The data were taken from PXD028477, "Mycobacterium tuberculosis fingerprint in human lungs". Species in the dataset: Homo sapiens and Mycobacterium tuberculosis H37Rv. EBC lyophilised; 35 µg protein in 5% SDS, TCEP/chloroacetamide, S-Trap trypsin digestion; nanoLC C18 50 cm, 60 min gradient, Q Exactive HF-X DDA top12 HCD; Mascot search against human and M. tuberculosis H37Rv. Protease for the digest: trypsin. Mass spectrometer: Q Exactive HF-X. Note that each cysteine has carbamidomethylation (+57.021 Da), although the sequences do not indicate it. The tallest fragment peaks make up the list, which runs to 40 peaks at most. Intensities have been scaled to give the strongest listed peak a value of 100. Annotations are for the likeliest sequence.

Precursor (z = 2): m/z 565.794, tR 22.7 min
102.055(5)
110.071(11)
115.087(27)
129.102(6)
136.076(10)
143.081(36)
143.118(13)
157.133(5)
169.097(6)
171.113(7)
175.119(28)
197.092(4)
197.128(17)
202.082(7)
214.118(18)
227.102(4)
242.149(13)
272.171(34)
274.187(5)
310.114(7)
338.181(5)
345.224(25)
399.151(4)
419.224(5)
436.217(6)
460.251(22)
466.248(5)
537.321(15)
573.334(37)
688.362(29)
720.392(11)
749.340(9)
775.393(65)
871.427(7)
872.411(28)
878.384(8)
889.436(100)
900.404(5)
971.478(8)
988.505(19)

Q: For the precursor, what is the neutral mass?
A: The value is 1129.573 Da, the product of (m/z − 1.00728) and 2.

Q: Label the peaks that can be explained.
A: 175.12 = y1+ | 274.19 = y2+ | 345.22 = y3+ | 460.25 = y4+ | 573.33 = y5+ | 688.36 = y6+ | 775.39 = y7+ | 889.44 = y8+ | 988.51 = y9+ | 143.08 = b2+ | 242.15 = b3+ | 871.43 = y8-H2O+ | 872.41 = y8-NH3+ | 436.22 = y8-H2O++ | 971.48 = y9-NH3+ | 338.18 = b4-H2O+ | 115.09 = a2+ | 143.12 = int(AV-CO) | 171.11 = int(AV) | 202.08 = int(NS) | 214.12 = int(VN)

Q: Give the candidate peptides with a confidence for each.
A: AAVNSDIDAVR
Probability: 99%
Likely also present: KSELYVVEGDSAGGSAK/3 at m/z 566.28, with 419.22 = y5+ | 720.39 = b6+ | 749.34 = y9+ | 878.38 = y10+